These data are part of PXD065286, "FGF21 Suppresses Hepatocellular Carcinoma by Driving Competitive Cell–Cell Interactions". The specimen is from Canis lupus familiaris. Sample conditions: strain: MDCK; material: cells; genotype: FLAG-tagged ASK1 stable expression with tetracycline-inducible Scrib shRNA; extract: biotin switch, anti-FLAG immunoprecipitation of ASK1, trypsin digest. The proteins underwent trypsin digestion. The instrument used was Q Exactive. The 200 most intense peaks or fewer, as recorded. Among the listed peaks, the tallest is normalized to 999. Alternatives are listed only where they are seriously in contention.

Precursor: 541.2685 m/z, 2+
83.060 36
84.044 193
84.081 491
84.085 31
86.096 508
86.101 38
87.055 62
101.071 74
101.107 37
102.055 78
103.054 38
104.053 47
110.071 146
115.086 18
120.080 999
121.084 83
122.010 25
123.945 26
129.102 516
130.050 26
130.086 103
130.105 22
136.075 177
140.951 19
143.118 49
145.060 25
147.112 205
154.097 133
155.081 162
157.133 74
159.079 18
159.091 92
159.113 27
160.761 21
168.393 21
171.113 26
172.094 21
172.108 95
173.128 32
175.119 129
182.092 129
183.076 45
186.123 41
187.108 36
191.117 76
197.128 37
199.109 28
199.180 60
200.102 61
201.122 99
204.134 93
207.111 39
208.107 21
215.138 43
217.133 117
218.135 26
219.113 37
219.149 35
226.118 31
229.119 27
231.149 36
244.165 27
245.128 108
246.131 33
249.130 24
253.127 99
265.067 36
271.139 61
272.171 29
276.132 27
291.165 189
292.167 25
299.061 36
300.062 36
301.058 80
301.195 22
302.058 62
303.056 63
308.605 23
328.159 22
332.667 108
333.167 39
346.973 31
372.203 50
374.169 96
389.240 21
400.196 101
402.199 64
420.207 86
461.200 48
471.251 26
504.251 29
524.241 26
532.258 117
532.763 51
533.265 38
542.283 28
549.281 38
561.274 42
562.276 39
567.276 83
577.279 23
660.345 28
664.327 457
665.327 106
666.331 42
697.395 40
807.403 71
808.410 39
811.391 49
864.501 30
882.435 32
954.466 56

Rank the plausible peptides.
QAAFPFESGK
Probability: 99%

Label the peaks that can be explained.
y1 = 147.11; y2 = 204.13; y3 = 291.17; y4 = 420.21; y5 = 567.28; y6 = 664.33; y6++ = 332.67; y7 = 811.39; y8 = 882.44; b2 = 200.10; b3 = 271.14; y1-H2O = 129.10; y1-NH3 = 130.09; y2-H2O = 186.12; y2-NH3 = 187.11; y4-H2O = 402.20; b2-H2O = 182.09; b2-NH3 = 183.08; b3-H2O = 253.13; b4-H2O = 400.20; a1 = 101.07; a2 = 172.11; prec-H2O++ = 532.26; int PFE = 374.17; int PFES = 461.20; immonium E-H2O = 84.04; immonium K-NH3 = 84.08; immonium K = 101.11; immonium E = 102.06; immonium F = 120.08; immonium F isotope = 121.08; y1-H2O isotope = 130.11; y3 isotope = 292.17; y6++ isotope = 333.17; prec-H2O++ isotope = 532.76; prec-H2O++ 2nd isotope = 533.27; y6 isotope = 665.33; y6 2nd isotope = 666.33

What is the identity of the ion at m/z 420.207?
Assignment for m/z 420.207: y4, i.e. the last 4 residues (ESGK), charge 1+.

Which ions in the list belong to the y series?
y1, y2, y3, y4, y5, y6, y7 and y8.

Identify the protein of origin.
Galectin-3 (LGALS3, P38486), residues 233 to 242; number of other genes with the same peptide: 1.

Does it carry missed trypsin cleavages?
None present.